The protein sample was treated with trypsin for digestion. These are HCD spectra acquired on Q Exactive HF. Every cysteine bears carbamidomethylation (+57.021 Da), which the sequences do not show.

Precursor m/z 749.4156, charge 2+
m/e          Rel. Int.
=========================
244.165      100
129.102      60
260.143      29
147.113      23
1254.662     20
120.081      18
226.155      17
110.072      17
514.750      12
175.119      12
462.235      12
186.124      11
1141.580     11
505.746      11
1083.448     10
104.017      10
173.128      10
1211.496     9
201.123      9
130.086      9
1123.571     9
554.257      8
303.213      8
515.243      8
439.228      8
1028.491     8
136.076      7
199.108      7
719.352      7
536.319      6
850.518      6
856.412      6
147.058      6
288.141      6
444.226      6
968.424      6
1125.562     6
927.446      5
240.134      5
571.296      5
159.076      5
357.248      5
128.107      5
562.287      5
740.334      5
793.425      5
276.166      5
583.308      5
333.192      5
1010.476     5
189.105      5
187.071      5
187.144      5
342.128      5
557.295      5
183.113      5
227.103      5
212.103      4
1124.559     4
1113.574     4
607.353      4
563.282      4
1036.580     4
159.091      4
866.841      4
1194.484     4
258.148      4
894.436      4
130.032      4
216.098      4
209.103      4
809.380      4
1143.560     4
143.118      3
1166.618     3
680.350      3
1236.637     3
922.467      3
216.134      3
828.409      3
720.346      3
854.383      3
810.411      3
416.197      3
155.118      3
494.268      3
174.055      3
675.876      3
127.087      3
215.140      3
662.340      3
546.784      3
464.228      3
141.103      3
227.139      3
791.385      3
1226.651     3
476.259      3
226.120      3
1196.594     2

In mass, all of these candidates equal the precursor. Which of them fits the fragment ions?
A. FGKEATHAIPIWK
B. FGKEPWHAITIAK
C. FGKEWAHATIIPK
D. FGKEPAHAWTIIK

Select C (FGKEWAHATIIPK). Per candidate, the matched b and y ions number 5 for A, 5 for B, 16 for C and 7 for D.

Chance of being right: 0.99
Peaks accounted for:
- 110.072: imm. H
- 120.081: imm. F
- 129.102: y1-18
- 130.086: y1-17
- 147.113: y1
- 159.091: imm. W
- 186.124: internal GK
- 187.144: internal TI-28
- 209.103: internal AH
- 215.140: internal TI
- 226.155: y2-18
- 227.139: y2-17
- 244.165: y2
- 333.192: b3
- 357.248: y3
- 444.226: b4-18
- 462.235: b4
- 464.228: b8(2+)
- 505.746: b9-18(2+)
- 514.750: b9(2+)
- 562.287: b10-18(2+)
- 571.296: b10(2+)
- 675.876: y12(2+)
- 719.352: b6
- 828.409: a7
- 850.518: y8
- 856.412: b7
- 927.446: b8
- 1010.476: b9-18
- 1028.491: b9
- 1123.571: b10-18
- 1124.559: b10-17
- 1125.562: b10-17 13C
- 1141.580: b10
- 1254.662: b11